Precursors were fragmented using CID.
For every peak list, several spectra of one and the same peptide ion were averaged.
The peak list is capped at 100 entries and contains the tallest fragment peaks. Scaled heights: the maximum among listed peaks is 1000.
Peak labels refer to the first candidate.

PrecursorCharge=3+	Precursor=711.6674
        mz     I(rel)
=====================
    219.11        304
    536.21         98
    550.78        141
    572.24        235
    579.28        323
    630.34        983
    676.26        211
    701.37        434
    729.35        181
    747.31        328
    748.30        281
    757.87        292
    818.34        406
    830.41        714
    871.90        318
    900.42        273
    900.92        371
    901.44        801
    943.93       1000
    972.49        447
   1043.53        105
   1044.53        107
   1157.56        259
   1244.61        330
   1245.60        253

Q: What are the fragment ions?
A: 219.11: a2, 550.78: y11^2, 579.28: y12^2, 630.34: y5, 676.26: b9, 701.37: y6, 729.35: y16^2, 747.31: b10, 748.30: b10 13C, 757.87: y17^2, 818.34: b11, 830.41: y7, 871.90: y21^2, 900.42: y22^2, 900.92: y22^2 13C, 901.44: y8, 943.93: y23^2, 972.49: y9, 1043.53: y10, 1044.53: y10 13C, 1157.56: y12, 1244.61: y13

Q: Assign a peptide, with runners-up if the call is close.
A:
1) M[Oxidation]VSGGGGGGAAASGGAAAEAPKEEK (99%)

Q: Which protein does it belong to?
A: Large ribosomal subunit protein P3 (RPP3A, O24413), residues 78 to 102.

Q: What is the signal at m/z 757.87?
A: The ion at m/z 757.87 is y17^2, corresponding to the last 17 residues (GAAASGGAAAEAPKEEK), charge 2+.